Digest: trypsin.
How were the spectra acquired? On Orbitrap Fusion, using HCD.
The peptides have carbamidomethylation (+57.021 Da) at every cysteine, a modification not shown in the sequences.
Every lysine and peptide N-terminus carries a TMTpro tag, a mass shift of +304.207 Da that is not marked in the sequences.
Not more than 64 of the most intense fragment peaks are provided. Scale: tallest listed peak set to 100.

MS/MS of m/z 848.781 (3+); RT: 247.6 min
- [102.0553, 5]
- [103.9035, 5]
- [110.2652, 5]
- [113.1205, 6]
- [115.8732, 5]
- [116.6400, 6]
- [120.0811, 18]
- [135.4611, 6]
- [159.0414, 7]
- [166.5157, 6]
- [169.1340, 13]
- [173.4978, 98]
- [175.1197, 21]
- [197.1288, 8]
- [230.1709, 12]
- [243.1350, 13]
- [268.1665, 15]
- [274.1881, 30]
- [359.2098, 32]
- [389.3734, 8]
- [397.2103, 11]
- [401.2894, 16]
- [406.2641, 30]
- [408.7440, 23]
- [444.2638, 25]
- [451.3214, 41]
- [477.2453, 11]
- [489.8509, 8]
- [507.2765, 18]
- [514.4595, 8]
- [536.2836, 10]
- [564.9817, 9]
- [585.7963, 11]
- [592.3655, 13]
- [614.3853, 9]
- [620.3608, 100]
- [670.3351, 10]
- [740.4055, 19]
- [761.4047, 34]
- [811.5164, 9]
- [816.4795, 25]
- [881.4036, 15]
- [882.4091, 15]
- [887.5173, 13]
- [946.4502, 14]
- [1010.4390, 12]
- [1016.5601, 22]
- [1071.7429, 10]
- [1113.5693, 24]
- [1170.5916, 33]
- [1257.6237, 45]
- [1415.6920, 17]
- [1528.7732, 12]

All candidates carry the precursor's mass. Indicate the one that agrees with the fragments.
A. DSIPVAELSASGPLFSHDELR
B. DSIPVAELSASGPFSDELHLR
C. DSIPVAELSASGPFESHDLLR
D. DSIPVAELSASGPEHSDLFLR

Final answer: C, DSIPVAELSASGPFESHDLLR.

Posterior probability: 99%
Identified fragments: [(620.3608, "b3"), (1257.6237, "y11"), (1170.5916, "y10"), (816.4795, "b5"), (1113.5693, "y9"), (1016.5601, "b7"), (175.1197, "y1"), (740.4055, "y6"), (120.0811, "imm. F"), (507.2765, "b2"), (1415.6920, "y13"), (401.2894, "y3"), (268.1665, "internal PVA"), (592.3655, "a3"), (169.1340, "internal PV-28"), (243.1350, "internal EL"), (887.5173, "b6"), (1528.7732, "y14"), (585.7963, "y10^2+"), (397.2103, "internal PVAE"), (197.1288, "internal PV"), (102.0553, "imm. E")]